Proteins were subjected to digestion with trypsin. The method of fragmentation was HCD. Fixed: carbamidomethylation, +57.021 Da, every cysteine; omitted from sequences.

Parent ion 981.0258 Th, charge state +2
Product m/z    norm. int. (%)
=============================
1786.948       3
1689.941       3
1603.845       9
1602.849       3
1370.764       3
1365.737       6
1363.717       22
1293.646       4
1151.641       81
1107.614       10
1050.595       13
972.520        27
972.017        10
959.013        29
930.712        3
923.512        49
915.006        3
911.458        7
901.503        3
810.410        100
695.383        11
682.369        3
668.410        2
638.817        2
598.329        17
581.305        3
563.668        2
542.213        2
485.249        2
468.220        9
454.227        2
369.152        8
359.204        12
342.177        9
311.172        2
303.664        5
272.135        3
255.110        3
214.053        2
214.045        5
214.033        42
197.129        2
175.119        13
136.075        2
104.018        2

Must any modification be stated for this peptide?
No.

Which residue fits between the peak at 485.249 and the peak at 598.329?
The residue mass of leucine or isoleucine (L/I) is 113.084, which matches the gap of 113.080.

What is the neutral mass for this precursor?
1960.037 Da, calculated as (m/z − 1.00728) × 2.

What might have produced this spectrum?
DRNVIPDTPPSTPLVPSR (confidence 99%)

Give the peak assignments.
| m/z | ion |
|---|---|
| 810.41 | b7 |
| 1151.64 | y11 |
| 923.51 | y17 2+ |
| 972.52 | p-NH3 2+ |
| 1363.72 | y13 |
| 598.33 | b5 |
| 1050.60 | y10 |
| 175.12 | y1 |
| 359.20 | y3 |
| 695.38 | b6 |
| 972.02 | p-H2O 2+ |
| 342.18 | y3-NH3 |
| 468.22 | b4-NH3 |
| 369.15 | b3-NH3 |
| 911.46 | b8 |
| 1293.65 | b12 |
| 272.14 | b2 |
| 915.01 | y17-NH3 2+ |
| 1602.85 | b15 |
| 1786.95 | b17 |
| 255.11 | b2-NH3 |
| 682.37 | y13 2+ |
| 581.31 | b5-NH3 |
| 638.82 | b12-NH3 2+ |
| 668.41 | y6 |
| 197.13 | VP internal |
| 485.25 | b4 |

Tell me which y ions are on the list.
y1, y3, y6, y10, y11, y13 and y17.

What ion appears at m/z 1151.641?
The annotation at m/z 1151.641 is y11, which stands for the last 11 residues (TPPSTPLVPSR), charge 1+.

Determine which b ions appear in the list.
b2, b4, b5, b6, b7, b8, b12, b15 and b17.